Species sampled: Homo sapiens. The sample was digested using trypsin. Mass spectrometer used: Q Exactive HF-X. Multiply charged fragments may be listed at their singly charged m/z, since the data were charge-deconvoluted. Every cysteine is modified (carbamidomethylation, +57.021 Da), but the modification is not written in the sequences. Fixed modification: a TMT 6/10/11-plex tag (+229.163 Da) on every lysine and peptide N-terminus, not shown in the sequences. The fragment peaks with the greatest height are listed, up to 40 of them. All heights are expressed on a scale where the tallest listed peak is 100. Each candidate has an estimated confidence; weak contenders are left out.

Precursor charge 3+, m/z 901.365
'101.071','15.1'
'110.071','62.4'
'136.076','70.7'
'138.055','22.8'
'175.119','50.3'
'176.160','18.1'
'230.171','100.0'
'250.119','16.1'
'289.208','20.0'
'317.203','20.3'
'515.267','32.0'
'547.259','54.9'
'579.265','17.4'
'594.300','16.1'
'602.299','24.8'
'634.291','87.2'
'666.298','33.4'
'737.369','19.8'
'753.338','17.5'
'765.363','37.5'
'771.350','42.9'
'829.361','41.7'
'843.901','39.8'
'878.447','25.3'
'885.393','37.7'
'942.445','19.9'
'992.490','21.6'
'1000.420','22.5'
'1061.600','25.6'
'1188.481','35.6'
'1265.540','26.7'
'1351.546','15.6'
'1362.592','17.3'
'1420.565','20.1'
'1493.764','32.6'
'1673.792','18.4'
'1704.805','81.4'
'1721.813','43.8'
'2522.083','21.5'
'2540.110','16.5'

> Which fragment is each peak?
* 175.119 = y1 +R
* 547.259 = y7
* 634.291 = y8 +S
* 771.350 = y9 +H
* 885.393 = y10 +N
* 1000.420 = y11 +D
* 1188.481 = y13 +GM
* 317.203 = b1 +S
* 579.265 = b3 +M(+15.99)D
* 666.298 = b4 +S
* 829.361 = b5 +Y
* 942.445 = b6 +L
* 1351.546 = b9 +NQS(+79.97)
* 753.338 = y9-H2O
* 1420.565 = y15-H3PO4
* 515.267 = b3-CH4SO
* 602.299 = b4-CH4SO
* 765.363 = b5-CH4SO
* 878.447 = b6-CH4SO
* 992.490 = b7-CH4SO
* 289.208 = a1
* 101.071 = imm Q
* 110.071 = imm H
* 136.076 = imm Y
* 230.171 = intact tag

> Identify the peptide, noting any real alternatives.
1. SM(+15.99)DSYLNQS(+79.97)YGMDNHSGGGGGSR | 99%

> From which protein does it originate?
DBIRD complex subunit ZNF326 (ZNF326, Q5BKZ1), residues 48 to 70.

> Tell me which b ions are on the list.
b1, b3, b4, b5, b6 and b9.